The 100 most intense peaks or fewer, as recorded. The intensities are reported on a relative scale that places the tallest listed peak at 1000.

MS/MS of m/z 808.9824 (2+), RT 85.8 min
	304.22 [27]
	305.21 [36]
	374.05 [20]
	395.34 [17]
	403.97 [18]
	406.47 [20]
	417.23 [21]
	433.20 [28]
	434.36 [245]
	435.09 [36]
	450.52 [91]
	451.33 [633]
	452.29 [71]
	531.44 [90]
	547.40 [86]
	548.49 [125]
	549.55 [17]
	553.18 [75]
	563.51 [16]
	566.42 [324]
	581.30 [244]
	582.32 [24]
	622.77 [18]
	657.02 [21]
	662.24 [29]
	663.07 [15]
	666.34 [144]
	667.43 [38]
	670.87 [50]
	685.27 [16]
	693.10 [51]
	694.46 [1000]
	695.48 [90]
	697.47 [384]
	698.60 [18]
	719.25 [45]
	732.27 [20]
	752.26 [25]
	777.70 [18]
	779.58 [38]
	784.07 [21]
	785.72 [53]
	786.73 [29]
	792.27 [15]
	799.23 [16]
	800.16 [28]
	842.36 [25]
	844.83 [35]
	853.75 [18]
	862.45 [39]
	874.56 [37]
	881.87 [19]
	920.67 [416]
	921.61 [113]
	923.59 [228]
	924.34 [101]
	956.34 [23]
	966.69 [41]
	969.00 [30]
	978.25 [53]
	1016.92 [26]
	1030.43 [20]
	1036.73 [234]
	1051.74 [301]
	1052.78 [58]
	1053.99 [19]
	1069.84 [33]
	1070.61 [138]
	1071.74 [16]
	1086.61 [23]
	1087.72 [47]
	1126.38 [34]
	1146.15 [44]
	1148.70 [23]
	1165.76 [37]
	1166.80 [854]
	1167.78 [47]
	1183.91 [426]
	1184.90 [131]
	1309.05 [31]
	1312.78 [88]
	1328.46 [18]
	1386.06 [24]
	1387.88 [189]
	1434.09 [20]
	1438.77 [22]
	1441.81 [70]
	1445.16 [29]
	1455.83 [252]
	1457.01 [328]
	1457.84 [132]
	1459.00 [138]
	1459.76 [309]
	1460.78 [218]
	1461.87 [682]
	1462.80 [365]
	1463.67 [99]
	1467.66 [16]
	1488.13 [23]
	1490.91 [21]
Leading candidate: [+304.2071]-EFLILMDK[+304.2071]
P(correct): 0.98
Modifications: a TMTpro tag on the N-terminus and a TMTpro tag on K8 | Calculated monoisotopic mass: 1615.9504 Da | Precursor error: -0.1 ppm | Matched intensity: 55% | Cleavages seen: 6 of 7 | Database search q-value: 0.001 | Source protein: Cytochrome P450 2C29 (Cyp2c29, Q64458) | Taxon: Mus musculus | Observed mass: 1615.950 Da | Residues whose order the peaks leave open: none
Peak annotations:
451.33 y(1)
566.42 y(2)
697.47 y(3)
923.59 y(5)
1036.73 y(6)
1183.91 y(7)
434.36 b(1)
581.30 b(2)
694.46 b(3)
920.67 b(5)
1051.74 b(6)
1166.80 b(7)
548.49 y(2)-H2O
1165.76 y(7)-H2O
1148.70 b(7)-H2O
779.58 a(4)
800.16 parent-H2O 2+
452.29 y(1) isotope
549.55 y(2)-H2O isotope
582.32 b(2) isotope
695.48 b(3) isotope
698.60 y(3) isotope
921.61 b(5) isotope
1052.78 b(6) isotope
1167.78 b(7) isotope
1184.90 y(7) isotope

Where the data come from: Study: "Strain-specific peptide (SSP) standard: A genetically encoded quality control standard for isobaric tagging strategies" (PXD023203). Sample organism: Mus musculus. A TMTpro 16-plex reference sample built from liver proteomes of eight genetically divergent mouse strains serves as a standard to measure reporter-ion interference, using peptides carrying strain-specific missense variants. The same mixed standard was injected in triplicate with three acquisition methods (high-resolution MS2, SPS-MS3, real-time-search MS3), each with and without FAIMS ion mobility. Peptides were produced with trypsin as the protease. The instrument was Orbitrap Eclipse, and the fragmentation method was CID. Fragment tolerance: 0.5 m/z.